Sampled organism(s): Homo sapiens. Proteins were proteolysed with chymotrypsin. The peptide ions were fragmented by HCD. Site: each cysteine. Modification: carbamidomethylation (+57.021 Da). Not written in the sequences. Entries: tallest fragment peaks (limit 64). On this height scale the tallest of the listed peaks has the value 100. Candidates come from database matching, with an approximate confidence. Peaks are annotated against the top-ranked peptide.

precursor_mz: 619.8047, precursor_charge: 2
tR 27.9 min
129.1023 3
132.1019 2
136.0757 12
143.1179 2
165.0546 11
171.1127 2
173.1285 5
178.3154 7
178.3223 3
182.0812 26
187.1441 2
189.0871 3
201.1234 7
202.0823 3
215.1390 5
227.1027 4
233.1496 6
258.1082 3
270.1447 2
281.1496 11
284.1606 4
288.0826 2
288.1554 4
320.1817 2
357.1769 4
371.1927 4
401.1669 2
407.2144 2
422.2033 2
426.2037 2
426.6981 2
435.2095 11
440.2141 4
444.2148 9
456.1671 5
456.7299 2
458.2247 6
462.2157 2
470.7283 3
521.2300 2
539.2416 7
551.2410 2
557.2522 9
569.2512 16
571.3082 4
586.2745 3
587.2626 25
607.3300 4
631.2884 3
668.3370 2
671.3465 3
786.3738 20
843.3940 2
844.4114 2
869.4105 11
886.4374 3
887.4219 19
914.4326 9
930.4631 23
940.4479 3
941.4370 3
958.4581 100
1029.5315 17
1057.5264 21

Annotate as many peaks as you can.
182.0812 y(1) +Y | 281.1496 y(2) +V | 202.0823 b(2) +NS | 671.3465 b(6) | 786.3738 b(7) +D | 887.4219 b(8) +T | 444.2148 b(8)^2 | 958.4581 b(9) +A | 1057.5264 b(10) +V | 869.4105 b(8)-18 | 435.2095 b(8)-18^2 | 940.4479 b(9)-18 | 941.4370 b(9)-17 | 470.7283 b(9)-18^2 | 930.4631 a(9) | 1029.5315 a(10) | 143.1179 internal AV-28 | 171.1127 internal AV | 173.1285 internal SL-28 | 201.1234 internal SL | 136.0757 Imm-Y

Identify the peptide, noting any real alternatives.
1. NSLRAEDTAVY (99%)

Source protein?
Immunoglobulin heavy variable 3-30-5 (IGHV3-30-5, P0DP03), residues 103 to 113; the same sequence is also encoded elsewhere (other genes: 13).

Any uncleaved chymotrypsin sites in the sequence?
The enzyme failed to cut after L3, giving a count of 1.

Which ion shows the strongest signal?
Assignment for m/z 958.4581: b(9), i.e. the first 9 residues (NSLRAEDTA), charge 1+.